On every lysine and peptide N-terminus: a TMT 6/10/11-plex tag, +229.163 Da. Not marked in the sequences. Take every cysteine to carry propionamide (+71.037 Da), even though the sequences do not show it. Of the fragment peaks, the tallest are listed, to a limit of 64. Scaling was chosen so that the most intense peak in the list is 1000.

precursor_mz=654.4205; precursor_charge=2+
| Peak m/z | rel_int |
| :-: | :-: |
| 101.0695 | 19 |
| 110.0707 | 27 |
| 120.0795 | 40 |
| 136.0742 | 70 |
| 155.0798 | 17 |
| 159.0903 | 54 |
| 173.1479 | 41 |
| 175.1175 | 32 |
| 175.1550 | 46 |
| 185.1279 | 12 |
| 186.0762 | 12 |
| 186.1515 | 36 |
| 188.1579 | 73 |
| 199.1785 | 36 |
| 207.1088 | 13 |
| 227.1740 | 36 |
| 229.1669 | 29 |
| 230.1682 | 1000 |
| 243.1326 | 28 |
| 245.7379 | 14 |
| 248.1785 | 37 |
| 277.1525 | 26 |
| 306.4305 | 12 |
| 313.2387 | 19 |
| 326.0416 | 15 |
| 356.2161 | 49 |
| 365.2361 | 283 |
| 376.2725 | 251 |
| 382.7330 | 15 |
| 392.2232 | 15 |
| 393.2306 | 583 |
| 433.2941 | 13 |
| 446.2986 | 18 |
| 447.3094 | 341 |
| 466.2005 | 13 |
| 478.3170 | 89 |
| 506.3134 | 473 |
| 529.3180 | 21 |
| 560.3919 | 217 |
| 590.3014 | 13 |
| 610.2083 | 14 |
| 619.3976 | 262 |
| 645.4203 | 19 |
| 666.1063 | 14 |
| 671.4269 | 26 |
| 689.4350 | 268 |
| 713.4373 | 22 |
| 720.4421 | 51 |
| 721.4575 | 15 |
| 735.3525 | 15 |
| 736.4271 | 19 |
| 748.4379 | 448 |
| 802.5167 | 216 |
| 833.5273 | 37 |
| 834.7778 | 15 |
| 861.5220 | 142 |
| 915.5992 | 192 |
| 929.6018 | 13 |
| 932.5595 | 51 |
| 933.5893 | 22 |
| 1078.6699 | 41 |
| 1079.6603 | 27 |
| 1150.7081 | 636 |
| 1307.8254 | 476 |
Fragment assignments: 376.27 [y(1)] | 447.31 [y(2)] | 560.39 [y(3)] | 689.44 [y(4)] | 802.52 [y(5)] | 915.60 [y(6)] | 393.23 [b(1)] | 506.31 [b(2)] | 619.40 [b(3)] | 748.44 [b(4)] | 861.52 [b(5)] | 932.56 [b(6)] | 671.43 [y(4)-H2O] | 365.24 [a(1)] | 478.32 [a(2)] | 720.44 [a(4)] | 833.53 [a(5)] | 1307.83 [prec] | 185.13 [internal IA] | 199.18 [internal LI-CO] | 227.17 [internal LI] | 243.13 [internal IE] | 356.22 [internal LIE] | 136.07 [Imm-Y] | 230.17 [intact tag]
Best match: YLIEIAK (prob. 99%)
Modified residues: only the fixed ones
Theoretical neutral mass: 1306.8266 Da
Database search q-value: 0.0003
Protein: IST1 homolog (Ist1, Q9CX00)
Location: 165-171
Observed mass: 1306.826 Da

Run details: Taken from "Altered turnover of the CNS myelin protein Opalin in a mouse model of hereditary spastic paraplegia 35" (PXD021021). organism=Mus musculus. Myelin purified from brain by sucrose gradient; acetone precipitation, DTT reduction, acrylamide alkylation, trypsin digestion, TMTsixplex labelling, OFFGEL fractionation (12 fractions), StageTip desalting; Easy-nLC C18 60 min gradient, Orbitrap Velos HCD top10. Sample conditions: material: brain myelin; mixed conditions: wild type and FA2H knockout at 6, 13 and 17 months. The digesting enzyme was trypsin. The mass spectrometer used for acquisition was LTQ Orbitrap Velos. Fragments with a clear isotope pattern were recalculated as singly charged ions.